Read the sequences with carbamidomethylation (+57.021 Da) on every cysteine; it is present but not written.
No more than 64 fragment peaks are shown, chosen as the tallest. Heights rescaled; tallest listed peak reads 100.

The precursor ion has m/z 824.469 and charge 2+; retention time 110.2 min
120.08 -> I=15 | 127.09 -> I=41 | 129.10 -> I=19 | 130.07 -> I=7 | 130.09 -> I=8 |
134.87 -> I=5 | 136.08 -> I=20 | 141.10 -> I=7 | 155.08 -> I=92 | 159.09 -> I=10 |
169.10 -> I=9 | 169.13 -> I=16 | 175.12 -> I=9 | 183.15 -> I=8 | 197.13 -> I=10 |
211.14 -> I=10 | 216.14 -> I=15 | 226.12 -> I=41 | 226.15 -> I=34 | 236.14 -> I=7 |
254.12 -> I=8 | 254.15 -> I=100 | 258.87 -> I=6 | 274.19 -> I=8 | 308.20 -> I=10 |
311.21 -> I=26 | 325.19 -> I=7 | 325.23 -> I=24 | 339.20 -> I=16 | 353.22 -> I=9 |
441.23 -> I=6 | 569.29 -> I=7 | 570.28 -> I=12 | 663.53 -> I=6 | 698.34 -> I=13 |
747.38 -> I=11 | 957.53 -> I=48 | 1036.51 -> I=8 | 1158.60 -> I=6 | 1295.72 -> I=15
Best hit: GPVVPAGIPLTEEQIK (highly likely)
Mods: none | Calculated monoisotopic mass: 1646.9243 Da | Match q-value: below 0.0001 | Protein match: Ribosomal RNA small subunit methyltransferase H (rsmH, B4F119) | Location: 261-276 | Taxon: Proteus mirabilis
Explained peaks: b3 254.15, b2 155.08, y8 957.53, a2 127.09, int(PAG) 226.12, a3 226.15, a4 325.23, y1-H2O 129.10, int(PAGI) 339.20, int(PV-CO) 169.13, y12 1295.72, int(PLTEEQ) 698.34, int(PLTEE) 570.28, y6 747.38, int(IP) 211.14, int(PV) 197.13, b4 353.22, int(PA) 169.10, int(IP-CO) 183.15, y1-NH3 130.09, b3-H2O 236.14, int(VPAG) 325.19, int(PA-CO) 141.10, int(PLTE) 441.23

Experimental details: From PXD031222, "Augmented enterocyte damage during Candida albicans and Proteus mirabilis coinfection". The study's record names Candida albicans and Proteus mirabilis HI4320. Sample details: strain: HI4320; medium: KBM cell culture medium; treatment: none (unconditioned medium); time: 5 h. Digestion was done with trypsin. Mass spectrometer: Q Exactive HF.